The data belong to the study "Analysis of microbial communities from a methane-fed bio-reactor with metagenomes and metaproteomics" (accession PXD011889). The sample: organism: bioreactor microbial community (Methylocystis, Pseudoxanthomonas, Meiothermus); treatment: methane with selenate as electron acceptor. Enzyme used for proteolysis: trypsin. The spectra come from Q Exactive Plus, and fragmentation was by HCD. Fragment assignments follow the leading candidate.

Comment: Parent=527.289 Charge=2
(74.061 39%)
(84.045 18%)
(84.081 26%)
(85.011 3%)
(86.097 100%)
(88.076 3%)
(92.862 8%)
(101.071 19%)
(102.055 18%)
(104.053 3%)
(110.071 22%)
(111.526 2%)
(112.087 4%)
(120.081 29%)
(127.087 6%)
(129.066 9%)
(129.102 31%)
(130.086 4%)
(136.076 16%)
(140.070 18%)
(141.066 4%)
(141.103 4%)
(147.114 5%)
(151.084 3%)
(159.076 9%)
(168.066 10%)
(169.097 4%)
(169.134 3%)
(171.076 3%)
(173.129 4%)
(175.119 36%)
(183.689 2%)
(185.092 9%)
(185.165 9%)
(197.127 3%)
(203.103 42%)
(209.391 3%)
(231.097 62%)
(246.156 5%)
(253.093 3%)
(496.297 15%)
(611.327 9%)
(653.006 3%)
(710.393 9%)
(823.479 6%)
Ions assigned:
74.061 → a1
84.045 → imm E-H2O
86.097 → imm L/I
102.055 → imm E
110.071 → imm H
112.087 → imm R-NH3
175.119 → y1
203.103 → a2
231.097 → b2
246.156 → y2
496.297 → y4
611.327 → y5
710.393 → y6
823.479 → y7
Putative peptide: TEIVDIHAR, confident
Calculated mass: 1052.5615 Da; Backbone bonds with an ion: 6 of 8; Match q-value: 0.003; Protein: Enolase (eno, A0A3G8M187); Residues: 2-10; Neutral mass: 1052.563 Da